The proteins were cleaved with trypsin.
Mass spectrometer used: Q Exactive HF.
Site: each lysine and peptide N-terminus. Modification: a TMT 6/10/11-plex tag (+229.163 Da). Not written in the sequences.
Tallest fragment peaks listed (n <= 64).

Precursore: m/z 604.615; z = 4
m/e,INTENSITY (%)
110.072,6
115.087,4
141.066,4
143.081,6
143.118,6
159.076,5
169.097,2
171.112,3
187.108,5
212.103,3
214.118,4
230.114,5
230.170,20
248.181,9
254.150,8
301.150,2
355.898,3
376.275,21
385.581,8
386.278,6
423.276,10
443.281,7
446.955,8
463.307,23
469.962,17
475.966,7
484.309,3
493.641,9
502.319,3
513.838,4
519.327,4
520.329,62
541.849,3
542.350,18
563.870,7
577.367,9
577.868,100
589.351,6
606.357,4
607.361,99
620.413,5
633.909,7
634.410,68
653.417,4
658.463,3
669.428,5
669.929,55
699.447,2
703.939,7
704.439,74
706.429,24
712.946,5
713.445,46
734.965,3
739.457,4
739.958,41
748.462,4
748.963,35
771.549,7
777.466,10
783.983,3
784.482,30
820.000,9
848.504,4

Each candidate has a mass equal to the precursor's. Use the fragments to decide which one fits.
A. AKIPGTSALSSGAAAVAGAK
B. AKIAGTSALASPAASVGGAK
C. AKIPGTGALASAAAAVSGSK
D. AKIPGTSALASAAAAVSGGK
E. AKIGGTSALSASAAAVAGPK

Option C: AKIPGTGALASAAAAVSGSK.

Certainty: almost certain, 99%
Fragment ions:
376.275	y(1) +K
463.307	y(2) +S
520.329	y(3) +G
607.361	y(4) +S
706.429	y(5) +V
777.466	y(6) +A
848.504	y(7) +A
658.463	b(2) +AK
771.549	b(3) +I
386.278	b(3)^2+
513.838	b(6)^2+ +PGT
542.350	b(7)^2+ +G
577.868	b(8)^2+ +A
634.410	b(9)^2+ +L
669.929	b(10)^2+ +A
713.445	b(11)^2+ +S
748.963	b(12)^2+ +A
784.482	b(13)^2+ +A
820.000	b(14)^2+ +A
502.319	y(3)-H2O
589.351	y(4)-H2O
704.439	b(11)-H2O^2+
739.958	b(12)-H2O^2+
115.087	int(AA-CO)
141.066	int(GT-H2O)
143.081	int(AA)
143.118	int(AV-CO)
159.076	int(GT)
169.097	int(VS-H2O)
171.112	int(AV)
187.108	int(VS)
212.103	int(TGA-H2O)
214.118	int(AAA)
230.114	int(TGA)
301.150	int(ASAA)
230.170	intact tag